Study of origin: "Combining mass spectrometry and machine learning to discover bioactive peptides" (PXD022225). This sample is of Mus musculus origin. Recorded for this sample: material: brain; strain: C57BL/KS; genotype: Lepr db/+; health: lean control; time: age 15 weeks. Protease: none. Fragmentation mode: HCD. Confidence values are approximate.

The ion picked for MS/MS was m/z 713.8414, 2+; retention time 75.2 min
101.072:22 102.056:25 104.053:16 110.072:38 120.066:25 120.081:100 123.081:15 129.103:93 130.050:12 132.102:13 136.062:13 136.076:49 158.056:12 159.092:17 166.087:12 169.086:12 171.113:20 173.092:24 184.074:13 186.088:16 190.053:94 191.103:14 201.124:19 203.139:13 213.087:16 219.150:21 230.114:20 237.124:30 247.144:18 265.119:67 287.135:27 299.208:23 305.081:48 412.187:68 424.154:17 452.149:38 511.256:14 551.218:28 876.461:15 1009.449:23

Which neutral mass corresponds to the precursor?
Evaluating 2 × (m/z − 1.00728) gives 1425.668 Da.

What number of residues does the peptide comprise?
13 residues long.

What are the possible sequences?
[Acetyl]-M[Oxidation]DFVMKQALGGAT, 0.99

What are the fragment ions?
101.072 (imm. Q), 102.056 (y1-H2O+), 104.053 (imm. M), 120.066 (y1+), 120.081 (imm. F), 171.113 (int(LG)), 173.092 (y2-H2O+), 186.088 (int(GGA)), 190.053 (b1+), 191.103 (y2+), 219.150 (int(FV-CO)), 230.114 (y3-H2O+), 247.144 (int(FV)), 287.135 (y4-H2O+), 305.081 (b2+), 424.154 (a3+), 452.149 (b3+), 551.218 (b4+), 876.461 (y9+), 1009.449 (b8+)

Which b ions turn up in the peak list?
b1, b2, b3, b4 and b8.

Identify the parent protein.
Complexin-2 (Cplx2, P84086), residues 1 to 13.

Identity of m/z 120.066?
The peak at m/z 120.066 comes from y1+, that is, the last residue (T), charge 1+.